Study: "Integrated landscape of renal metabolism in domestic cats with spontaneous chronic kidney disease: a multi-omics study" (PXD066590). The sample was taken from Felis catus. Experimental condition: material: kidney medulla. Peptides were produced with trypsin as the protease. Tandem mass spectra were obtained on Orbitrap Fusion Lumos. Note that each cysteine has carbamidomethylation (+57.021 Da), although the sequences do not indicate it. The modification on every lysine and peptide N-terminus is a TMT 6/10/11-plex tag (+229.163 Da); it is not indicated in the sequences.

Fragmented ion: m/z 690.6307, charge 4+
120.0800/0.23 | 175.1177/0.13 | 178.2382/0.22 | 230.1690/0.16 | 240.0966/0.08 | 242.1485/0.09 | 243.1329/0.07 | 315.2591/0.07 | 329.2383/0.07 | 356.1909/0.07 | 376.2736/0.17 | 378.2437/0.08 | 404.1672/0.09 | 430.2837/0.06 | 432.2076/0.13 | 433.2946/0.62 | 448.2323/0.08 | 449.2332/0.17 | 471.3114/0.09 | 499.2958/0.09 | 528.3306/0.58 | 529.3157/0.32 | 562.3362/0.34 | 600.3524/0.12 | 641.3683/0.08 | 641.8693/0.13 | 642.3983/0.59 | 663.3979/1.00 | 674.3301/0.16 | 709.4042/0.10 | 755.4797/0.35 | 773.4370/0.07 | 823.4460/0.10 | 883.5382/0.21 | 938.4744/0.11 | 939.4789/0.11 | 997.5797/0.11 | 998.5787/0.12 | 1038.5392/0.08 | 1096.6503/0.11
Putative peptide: VEAILQNVQGLEQAVDNFEGK
Conf.: confident, 99%
PTMs: only the fixed ones
Elemental formula: C116[13C]8H201N29[15N]2O39
Precursor error: +1.1 ppm
Matched intensity: 57%
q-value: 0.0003
Species: Felis catus
Measured neutral mass: 2758.494 Da
Matched peaks:
y2	433.2946
b4	642.3983
b5	755.4797
y3	562.3362
b3	529.3157
imm. F	120.0800
b6	883.5382
y1	376.2736
y10-H2O++	674.3301
intact tag	230.1690
b7 M+1	998.5787
y6 M+1	939.4789
b7	997.5797
y6	938.4744
b8	1096.6503
y5	823.4460
y4	709.4042
int LQ	242.1485
b1	329.2383
int LE	243.1329
int LQN	356.1909
a2	430.2837